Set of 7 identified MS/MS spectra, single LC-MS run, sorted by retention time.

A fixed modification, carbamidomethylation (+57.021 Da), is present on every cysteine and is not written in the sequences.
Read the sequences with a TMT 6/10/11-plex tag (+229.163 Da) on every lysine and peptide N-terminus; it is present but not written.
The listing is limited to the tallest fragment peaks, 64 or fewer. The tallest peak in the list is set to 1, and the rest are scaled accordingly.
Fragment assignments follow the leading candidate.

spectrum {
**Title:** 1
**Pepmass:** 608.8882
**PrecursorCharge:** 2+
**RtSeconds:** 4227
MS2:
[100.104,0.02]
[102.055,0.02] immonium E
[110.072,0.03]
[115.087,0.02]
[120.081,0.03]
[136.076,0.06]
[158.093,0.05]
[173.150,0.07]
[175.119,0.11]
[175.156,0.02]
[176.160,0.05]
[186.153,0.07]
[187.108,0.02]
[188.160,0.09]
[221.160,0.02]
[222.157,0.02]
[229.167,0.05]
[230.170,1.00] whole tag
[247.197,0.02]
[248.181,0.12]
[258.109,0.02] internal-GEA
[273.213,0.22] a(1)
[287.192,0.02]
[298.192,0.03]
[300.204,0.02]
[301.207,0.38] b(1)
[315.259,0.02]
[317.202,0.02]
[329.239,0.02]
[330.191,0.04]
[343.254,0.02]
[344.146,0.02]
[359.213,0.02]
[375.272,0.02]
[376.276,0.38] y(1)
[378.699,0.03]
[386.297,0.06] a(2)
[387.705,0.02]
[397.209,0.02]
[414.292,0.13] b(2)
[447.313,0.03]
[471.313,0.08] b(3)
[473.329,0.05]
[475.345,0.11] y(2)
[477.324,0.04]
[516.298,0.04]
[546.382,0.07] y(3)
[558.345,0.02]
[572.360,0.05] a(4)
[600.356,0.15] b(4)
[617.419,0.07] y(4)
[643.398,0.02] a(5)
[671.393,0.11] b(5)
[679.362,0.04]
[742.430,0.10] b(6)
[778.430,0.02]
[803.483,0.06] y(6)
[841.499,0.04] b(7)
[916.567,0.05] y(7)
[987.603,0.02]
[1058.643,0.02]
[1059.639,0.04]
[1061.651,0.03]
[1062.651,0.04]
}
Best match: ALGEAAVK [near certain, 99%]
PTMs: only the fixed ones

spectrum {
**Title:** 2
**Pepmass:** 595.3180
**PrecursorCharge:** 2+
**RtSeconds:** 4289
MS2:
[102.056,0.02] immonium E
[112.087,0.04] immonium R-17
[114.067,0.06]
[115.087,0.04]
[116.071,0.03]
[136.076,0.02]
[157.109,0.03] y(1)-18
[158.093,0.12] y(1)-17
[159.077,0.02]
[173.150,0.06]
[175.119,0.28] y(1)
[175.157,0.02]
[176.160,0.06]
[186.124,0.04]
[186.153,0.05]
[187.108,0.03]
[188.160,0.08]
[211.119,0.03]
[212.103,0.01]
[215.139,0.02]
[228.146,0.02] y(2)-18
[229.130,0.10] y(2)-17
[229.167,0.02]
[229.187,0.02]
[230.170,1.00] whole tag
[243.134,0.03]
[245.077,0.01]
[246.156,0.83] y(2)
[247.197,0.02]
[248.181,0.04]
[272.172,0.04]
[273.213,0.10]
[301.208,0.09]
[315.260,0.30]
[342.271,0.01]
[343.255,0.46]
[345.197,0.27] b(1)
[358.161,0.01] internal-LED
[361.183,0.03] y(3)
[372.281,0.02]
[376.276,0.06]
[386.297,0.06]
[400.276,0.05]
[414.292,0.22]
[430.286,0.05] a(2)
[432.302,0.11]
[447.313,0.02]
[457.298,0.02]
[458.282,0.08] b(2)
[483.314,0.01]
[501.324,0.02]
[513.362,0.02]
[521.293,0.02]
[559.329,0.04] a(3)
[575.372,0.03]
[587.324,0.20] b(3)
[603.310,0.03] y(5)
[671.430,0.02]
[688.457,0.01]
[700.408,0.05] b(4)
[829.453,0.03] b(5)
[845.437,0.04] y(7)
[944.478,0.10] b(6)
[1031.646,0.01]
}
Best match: DIELEDAR [near certain, 99%]
PTMs: only the fixed ones
Probably mixed in: AVTIGAAK/2 at m/z 594.89, with y(1) 376.276, b(2) 400.276, y(2) 447.313, b(3) 501.324, y(4) 575.372, b(5) 671.430, y(5) 688.457

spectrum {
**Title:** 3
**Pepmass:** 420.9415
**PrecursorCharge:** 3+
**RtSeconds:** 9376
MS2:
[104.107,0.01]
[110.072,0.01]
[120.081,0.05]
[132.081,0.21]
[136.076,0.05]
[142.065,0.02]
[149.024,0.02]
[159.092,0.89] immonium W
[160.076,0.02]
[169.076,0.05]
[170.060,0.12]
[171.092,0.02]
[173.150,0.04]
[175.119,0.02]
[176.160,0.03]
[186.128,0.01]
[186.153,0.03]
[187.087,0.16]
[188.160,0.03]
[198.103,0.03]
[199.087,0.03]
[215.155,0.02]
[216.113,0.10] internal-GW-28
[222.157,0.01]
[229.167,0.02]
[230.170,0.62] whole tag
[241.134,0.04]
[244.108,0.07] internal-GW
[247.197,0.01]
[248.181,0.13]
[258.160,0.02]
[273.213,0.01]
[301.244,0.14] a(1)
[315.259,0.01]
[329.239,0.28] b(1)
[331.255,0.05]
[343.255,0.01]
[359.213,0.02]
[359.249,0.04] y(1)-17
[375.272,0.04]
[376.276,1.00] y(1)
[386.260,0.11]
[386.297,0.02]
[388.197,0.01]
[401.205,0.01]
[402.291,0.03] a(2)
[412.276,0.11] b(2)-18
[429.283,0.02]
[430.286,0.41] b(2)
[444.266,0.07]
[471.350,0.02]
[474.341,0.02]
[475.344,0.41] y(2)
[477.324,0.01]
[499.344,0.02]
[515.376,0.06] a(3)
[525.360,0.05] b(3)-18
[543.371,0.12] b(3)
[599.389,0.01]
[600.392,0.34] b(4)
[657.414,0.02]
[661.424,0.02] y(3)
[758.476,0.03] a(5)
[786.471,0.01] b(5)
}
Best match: VTIGWVK [near certain, 99%]
PTMs: only the fixed ones

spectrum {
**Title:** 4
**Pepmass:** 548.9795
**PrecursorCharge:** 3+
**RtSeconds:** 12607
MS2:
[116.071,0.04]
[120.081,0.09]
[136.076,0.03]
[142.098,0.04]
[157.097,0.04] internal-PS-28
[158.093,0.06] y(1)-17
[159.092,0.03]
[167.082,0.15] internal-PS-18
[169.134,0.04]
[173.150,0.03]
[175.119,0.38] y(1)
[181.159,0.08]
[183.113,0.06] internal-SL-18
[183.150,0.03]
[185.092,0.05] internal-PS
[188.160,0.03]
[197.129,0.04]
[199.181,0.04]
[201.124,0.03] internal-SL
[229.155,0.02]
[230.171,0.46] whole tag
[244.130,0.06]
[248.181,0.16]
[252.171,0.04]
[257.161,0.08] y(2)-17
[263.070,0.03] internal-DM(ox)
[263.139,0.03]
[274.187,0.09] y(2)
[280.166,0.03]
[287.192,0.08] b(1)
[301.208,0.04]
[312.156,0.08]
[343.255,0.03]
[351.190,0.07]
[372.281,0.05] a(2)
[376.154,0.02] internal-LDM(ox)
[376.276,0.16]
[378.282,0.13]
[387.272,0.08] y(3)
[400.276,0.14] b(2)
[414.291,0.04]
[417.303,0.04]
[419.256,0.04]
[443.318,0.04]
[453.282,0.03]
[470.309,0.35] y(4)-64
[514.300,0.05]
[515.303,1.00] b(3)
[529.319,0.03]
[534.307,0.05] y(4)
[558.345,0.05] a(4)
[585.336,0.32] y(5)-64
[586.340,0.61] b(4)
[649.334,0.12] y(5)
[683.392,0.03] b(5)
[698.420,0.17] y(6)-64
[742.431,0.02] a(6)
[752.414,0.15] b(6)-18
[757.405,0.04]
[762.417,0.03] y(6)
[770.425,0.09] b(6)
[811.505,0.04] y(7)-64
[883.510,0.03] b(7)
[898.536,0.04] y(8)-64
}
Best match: GLDAPSLLDM(ox)IVR [near certain, 99%]
PTMs: oxidation on M10

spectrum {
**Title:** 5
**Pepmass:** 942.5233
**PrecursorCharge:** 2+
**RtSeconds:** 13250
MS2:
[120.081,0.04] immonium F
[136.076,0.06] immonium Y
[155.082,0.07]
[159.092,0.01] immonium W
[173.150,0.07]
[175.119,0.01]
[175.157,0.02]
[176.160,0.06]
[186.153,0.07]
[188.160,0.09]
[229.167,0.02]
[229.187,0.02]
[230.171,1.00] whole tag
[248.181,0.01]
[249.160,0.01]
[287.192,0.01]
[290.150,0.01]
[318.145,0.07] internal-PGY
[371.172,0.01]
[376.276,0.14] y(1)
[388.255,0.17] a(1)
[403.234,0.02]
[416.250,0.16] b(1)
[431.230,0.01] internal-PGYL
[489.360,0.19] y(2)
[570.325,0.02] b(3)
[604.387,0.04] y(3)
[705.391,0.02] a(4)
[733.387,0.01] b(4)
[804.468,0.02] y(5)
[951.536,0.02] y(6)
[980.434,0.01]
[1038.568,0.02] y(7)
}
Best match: WPGYLSFAEDIK [near certain, 99%]
PTMs: only the fixed ones

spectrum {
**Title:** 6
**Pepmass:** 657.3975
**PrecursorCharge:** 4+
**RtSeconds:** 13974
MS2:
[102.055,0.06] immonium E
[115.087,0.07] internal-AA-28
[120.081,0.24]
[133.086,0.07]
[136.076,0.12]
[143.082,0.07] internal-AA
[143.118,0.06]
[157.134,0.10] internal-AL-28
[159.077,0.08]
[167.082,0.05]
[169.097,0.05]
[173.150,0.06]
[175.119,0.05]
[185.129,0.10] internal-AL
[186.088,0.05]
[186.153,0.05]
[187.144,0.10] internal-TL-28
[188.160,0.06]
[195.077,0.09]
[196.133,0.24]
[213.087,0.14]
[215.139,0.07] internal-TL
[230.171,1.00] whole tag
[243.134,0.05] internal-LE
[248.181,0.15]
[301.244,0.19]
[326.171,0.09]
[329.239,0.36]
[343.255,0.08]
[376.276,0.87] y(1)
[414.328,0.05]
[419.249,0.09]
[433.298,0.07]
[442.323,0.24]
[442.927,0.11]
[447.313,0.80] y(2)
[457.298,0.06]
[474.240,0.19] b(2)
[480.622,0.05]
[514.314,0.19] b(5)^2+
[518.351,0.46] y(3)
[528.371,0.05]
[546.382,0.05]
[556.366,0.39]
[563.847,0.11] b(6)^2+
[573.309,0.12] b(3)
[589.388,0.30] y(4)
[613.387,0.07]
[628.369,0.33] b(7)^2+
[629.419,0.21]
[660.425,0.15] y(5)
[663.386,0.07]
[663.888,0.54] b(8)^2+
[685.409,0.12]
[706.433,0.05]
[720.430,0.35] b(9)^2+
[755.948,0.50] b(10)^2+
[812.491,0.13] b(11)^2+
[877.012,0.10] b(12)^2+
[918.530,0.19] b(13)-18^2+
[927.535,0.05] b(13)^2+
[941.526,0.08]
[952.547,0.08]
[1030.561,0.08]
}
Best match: EDVPKVEALALETLAAAAK [near certain, 99%]
PTMs: only the fixed ones

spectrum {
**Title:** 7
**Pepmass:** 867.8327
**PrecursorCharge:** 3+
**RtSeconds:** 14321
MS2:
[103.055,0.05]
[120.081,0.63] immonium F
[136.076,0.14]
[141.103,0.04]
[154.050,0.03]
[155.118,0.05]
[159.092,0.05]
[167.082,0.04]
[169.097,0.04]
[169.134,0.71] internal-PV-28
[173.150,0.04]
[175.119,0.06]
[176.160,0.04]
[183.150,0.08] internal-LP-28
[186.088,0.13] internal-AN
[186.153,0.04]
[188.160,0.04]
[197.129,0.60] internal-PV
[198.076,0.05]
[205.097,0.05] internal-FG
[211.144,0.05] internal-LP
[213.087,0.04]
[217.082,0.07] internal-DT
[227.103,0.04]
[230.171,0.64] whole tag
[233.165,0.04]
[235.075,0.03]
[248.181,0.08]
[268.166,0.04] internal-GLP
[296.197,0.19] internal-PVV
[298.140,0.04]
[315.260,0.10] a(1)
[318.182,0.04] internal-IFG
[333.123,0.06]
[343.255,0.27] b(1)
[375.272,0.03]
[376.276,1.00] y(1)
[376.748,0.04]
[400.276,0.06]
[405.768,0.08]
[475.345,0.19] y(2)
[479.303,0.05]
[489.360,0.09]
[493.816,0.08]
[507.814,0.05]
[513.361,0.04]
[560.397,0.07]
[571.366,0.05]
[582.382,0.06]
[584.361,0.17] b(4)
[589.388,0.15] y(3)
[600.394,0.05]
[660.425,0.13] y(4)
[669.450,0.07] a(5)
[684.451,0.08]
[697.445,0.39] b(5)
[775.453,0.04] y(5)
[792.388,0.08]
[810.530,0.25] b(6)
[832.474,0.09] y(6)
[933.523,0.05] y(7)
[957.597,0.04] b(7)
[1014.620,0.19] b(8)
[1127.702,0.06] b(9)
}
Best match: LPSGLIFGLPVVMDTGDANVK [near certain, 99%]
PTMs: only the fixed ones

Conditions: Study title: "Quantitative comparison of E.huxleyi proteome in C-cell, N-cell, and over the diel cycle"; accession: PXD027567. Taxonomy: Emiliania huxleyi. The digestion used trypsin. Tandem mass spectra were obtained on Q Exactive HF by means of HCD fragmentation.